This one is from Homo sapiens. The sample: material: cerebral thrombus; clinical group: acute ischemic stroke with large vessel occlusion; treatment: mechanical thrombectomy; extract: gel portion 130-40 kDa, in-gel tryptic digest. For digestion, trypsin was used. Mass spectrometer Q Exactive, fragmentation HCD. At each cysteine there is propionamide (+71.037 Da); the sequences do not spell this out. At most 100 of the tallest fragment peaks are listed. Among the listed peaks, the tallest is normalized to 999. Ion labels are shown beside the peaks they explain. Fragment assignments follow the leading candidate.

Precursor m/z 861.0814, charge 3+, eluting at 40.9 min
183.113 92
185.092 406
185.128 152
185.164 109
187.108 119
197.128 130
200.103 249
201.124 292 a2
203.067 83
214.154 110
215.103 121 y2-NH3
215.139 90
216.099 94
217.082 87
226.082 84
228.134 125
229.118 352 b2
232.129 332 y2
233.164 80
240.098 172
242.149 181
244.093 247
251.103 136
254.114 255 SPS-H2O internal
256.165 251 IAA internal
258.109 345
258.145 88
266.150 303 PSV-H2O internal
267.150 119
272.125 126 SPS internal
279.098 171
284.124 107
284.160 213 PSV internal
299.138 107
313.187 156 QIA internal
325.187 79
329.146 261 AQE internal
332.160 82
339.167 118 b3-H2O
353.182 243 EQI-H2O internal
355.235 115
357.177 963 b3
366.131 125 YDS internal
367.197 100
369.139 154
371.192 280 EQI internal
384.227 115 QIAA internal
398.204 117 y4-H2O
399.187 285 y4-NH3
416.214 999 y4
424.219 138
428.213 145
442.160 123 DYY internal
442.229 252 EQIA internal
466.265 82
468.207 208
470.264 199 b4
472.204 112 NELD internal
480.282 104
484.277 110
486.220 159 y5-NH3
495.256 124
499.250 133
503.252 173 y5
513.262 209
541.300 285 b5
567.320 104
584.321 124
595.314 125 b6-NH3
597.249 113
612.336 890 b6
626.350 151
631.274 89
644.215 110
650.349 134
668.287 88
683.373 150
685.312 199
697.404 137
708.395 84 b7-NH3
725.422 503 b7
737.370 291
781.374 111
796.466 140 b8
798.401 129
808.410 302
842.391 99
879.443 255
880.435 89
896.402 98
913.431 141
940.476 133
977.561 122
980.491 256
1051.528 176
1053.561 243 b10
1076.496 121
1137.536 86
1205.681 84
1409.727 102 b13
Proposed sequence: VEQIAAIAQELNELDYYDSPSVN
Conf.: 0.99
Elemental formula: C113H173N27O42; Theoretical neutral mass: 2580.2231 Da; Precursor error: -0.3 ppm; Matched intensity: 50%; From protein: Alpha-actinin-1 (ACTN1, P12814); Precursor neutral mass: 2580.222 Da; Termini: one end was not made by the enzyme; Order not shown by the fragments: V1-E2, Q9-E10, L11-E13, L14-D18, P20-S21, V22-N23